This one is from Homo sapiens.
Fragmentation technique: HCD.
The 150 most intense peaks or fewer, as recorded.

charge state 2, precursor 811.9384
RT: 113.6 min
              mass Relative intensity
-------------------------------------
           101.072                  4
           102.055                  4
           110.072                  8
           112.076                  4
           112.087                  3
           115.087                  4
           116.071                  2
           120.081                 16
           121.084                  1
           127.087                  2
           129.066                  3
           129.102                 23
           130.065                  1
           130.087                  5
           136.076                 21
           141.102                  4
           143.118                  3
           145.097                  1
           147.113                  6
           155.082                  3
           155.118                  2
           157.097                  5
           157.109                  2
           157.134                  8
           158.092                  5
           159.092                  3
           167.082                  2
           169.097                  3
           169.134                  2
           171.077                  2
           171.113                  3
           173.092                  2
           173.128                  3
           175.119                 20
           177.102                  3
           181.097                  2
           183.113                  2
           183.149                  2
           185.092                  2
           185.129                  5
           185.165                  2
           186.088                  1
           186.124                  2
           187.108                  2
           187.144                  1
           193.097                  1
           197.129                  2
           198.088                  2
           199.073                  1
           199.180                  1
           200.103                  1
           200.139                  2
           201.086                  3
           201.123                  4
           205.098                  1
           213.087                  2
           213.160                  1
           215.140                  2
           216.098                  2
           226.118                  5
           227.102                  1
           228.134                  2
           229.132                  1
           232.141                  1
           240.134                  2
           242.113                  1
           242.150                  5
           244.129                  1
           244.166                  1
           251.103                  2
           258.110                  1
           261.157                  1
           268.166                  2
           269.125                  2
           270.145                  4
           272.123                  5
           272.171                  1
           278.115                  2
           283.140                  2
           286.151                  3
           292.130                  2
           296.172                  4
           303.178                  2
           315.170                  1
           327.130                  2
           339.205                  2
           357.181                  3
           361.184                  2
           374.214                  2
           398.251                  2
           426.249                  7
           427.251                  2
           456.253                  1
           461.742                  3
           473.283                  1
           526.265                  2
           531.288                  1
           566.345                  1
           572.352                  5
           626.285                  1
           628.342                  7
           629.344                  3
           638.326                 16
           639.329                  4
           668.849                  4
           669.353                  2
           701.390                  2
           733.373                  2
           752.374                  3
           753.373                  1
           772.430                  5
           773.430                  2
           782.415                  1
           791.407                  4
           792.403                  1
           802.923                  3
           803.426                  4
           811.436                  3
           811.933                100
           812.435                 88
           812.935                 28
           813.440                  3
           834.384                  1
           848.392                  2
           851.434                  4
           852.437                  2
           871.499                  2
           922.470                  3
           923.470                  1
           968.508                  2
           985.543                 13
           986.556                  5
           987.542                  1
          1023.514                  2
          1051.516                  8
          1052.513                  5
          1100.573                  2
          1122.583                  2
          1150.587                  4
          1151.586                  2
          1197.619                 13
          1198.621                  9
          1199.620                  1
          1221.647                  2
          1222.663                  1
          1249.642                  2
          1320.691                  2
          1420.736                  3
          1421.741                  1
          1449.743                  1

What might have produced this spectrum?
{"(ac)-AGVRPDNVAEVVAGAR": "99%"}

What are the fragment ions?
102.055 imm E; 112.087 imm R-NH3; 157.109 y(1)-H2O; 158.092 y(1)-NH3; 171.077 b(2); 175.119 y(1); 200.103 internal AGA; 228.134 internal VAG; 229.132 y(2)-NH3; 242.150 a(3); 270.145 b(3); 286.151 y(3)-NH3; 303.178 y(3); 327.130 internal PDN; 374.214 y(4); 398.251 a(4); 426.249 b(4); 427.251 b(4) isotope; 456.253 y(5)-NH3; 461.742 b(9)(2+); 473.283 y(5); 526.265 b(10)(2+); 572.352 y(6); 638.326 b(6); 639.329 b(6) isotope; 668.849 y(13)-NH3(2+); 669.353 y(13)-NH3(2+) isotope; 701.390 y(7); 752.374 b(7); 753.373 b(7) isotope; 772.430 y(8); 773.430 y(8) isotope; 802.923 parent-H2O(2+); 803.426 parent-NH3(2+); 811.933 parent(2+); 812.435 parent(2+) isotope; 812.935 parent(2+) 2nd isotope; 813.440 parent(2+) 3rd isotope; 851.434 b(8); 852.437 b(8) isotope; 871.499 y(9); 922.470 b(9); 923.470 b(9) isotope; 968.508 y(10)-NH3; 985.543 y(10); 1051.516 b(10); 1052.513 b(10) isotope; 1100.573 y(11); 1122.583 a(11); 1150.587 b(11); 1151.586 b(11) isotope; 1197.619 y(12); 1198.621 y(12) isotope; 1199.620 y(12) 2nd isotope; 1249.642 b(12); 1320.691 b(13)

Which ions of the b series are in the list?
b2, b3, b4, b6, b7, b8, b9, b10, b11, b12 and b13.